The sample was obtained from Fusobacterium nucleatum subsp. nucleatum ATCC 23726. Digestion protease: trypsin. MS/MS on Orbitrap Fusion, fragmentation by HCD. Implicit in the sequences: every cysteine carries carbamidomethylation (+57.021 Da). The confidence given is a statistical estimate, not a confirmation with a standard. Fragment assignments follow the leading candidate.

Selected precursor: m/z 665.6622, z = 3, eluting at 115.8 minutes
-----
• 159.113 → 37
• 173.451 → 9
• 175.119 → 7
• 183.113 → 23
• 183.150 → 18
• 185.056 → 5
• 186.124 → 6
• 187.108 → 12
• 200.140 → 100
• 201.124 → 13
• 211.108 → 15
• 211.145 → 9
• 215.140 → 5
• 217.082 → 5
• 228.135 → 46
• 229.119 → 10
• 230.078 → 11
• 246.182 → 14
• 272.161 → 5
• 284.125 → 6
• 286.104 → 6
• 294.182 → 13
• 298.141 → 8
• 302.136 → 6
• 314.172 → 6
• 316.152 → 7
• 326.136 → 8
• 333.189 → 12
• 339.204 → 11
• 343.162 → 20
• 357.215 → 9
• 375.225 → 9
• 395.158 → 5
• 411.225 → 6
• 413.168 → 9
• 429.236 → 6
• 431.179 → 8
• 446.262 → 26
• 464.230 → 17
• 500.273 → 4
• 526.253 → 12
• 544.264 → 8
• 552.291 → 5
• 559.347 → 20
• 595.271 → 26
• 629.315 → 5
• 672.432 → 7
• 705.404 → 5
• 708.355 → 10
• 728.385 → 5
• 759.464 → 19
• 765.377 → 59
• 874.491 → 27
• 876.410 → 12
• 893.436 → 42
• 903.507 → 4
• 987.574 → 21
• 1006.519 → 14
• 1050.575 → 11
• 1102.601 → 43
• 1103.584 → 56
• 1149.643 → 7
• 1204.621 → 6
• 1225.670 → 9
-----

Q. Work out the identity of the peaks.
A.
a2 159.113
y1 175.119
b2 187.108
int GLT 272.161
b3-H2O 284.125
y5²⁺ 298.141
b3 302.136
int VDT 316.152
y3 333.189
int PLQ 339.204
y4 464.230
y10²⁺ 552.291
y5 595.271
y6 708.355
y7 765.377
y8-NH3 876.410
y8 893.436
y9 1006.519
y11 1204.621

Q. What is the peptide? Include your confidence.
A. SVDTSMGLTPLQGLMMGTR (confidence 0.99)
Probably mixed in: NLDLDSIIAEVK (2+, m/z 665.37): b2 228.135, y2 246.182, b3 343.162, y3 375.225, y4 446.262, y5 559.347, y6 672.432, y7 759.464, y8 874.491, y9 987.574, y10 1102.601